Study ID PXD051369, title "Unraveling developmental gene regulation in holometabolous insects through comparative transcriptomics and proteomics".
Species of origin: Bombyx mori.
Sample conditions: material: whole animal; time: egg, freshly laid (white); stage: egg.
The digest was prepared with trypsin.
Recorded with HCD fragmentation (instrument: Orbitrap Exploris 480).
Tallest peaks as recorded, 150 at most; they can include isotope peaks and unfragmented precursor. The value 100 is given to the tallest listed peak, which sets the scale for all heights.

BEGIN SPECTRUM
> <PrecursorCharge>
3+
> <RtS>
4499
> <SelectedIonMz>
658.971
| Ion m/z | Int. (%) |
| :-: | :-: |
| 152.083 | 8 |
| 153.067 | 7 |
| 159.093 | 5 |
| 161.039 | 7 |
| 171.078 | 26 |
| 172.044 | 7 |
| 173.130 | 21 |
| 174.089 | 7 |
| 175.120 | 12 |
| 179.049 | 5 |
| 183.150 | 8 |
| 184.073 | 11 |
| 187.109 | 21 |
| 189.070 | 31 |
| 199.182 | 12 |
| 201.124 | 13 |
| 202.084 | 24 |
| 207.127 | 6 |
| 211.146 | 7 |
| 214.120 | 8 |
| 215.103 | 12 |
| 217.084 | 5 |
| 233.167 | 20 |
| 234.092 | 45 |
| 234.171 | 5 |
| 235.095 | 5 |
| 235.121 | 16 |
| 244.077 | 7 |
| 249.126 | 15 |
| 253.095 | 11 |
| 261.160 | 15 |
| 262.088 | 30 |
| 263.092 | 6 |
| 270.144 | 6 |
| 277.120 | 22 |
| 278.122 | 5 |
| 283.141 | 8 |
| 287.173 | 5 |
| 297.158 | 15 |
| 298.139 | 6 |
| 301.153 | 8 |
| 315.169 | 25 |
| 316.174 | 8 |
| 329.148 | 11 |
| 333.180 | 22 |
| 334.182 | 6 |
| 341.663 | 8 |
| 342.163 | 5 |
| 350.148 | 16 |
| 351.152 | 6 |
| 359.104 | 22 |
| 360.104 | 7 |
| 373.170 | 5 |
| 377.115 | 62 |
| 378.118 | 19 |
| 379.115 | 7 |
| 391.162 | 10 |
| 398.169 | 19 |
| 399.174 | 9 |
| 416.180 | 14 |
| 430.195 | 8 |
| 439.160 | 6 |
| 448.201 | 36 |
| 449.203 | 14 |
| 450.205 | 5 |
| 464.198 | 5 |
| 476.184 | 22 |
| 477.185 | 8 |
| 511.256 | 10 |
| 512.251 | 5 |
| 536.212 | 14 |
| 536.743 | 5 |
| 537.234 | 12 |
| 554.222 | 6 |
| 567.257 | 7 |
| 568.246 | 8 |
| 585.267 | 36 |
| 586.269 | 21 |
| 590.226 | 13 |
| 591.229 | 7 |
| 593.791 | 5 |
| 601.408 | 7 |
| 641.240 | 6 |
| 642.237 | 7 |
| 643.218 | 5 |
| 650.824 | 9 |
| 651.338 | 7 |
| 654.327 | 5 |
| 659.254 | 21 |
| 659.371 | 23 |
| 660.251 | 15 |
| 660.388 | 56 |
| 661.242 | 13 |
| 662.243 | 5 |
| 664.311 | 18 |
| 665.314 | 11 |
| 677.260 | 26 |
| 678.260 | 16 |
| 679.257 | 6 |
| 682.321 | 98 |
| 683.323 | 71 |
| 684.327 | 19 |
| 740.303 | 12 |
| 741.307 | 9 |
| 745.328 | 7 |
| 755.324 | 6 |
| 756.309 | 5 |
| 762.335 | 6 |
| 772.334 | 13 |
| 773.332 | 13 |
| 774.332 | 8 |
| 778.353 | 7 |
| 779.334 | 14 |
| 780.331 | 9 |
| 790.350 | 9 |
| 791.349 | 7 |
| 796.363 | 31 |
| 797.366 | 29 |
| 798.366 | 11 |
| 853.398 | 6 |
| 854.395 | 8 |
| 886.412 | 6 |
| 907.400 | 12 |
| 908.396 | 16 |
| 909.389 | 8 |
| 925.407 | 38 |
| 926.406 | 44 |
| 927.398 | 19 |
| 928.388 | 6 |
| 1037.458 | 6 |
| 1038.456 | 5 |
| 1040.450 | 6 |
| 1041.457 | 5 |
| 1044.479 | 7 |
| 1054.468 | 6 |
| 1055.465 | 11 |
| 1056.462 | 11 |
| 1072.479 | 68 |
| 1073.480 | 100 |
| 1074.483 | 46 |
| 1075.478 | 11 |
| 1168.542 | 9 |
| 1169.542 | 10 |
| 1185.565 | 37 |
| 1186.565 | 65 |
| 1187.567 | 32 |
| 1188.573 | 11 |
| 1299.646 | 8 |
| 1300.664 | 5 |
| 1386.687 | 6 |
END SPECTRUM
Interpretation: C(cam)TDVNSIIFENPHS(fo)GEK
Probability correct: 0.65
Alternatives: C(cam)TDVNSIIFENPHSGEK(fo) (0.25)
Too few site-determining ions to place the modification firmly.
Measured neutral mass: 1973.891 Da
Peak identities for the leading candidate: y3 333.180, y4 448.201, y5 585.267, y6 682.321, y6^2+ 341.663, y7 796.363, y8 925.407, y9 1072.479, y9^2+ 536.743, y10 1185.565, b2 262.088, b3 377.115, b4 476.184, b5 590.226, b6 677.260, b7 790.350, y3-H2O 315.169, y4-H2O 430.195, y5-H2O 567.257, y5-NH3 568.246, y6-H2O 664.311, y7-H2O 778.353, y7-NH3 779.334, y8-H2O 907.400, y9-H2O 1054.468, y10-NH3 1168.542, b2-H2O 244.077, b3-H2O 359.104, b7-H2O 772.334, b8-NH3 886.412, a2 234.092, SI-CO internal 173.130, NS-CO internal 174.089, NS-H2O internal 184.073, DV-CO internal 187.109, SI internal 201.124, NS internal 202.084, PH-CO internal 207.127, VN internal 214.120, DV internal 215.103, TD internal 217.084, IF-CO internal 233.167, PH internal 235.121, FE-CO internal 249.126, HS(fo) internal 253.095, IF internal 261.160, FE internal 277.120, VNS-H2O internal 283.141, VNS internal 301.153, DVN internal 329.148, PHS(fo) internal 350.148, FEN internal 391.162, DVNS internal 416.180, HS(fo)GE internal 439.160, PHS(fo)GE internal 536.212, IF-CO internal 13C 234.171, a2 13C 235.095, b2 13C 263.092, FE internal 13C 278.122, y3-H2O 13C 316.174, y3 13C 334.182, y6^2+ 13C 342.163, PHS(fo) internal 13C 351.152, b3-H2O 13C 360.104, b3 13C 378.118, y4 13C 449.203, y4 13C2 450.205, b4 13C 477.185, y5 13C 586.269, b5 13C 591.229, y6-H2O 13C 665.314, b6 13C 678.260, y6 13C 683.323, y6 13C2 684.327, y7-NH3 13C 780.331, b7 13C 791.349, y7 13C 797.366, y7 13C2 798.366, y8 13C 926.406, y10-NH3 13C 1169.542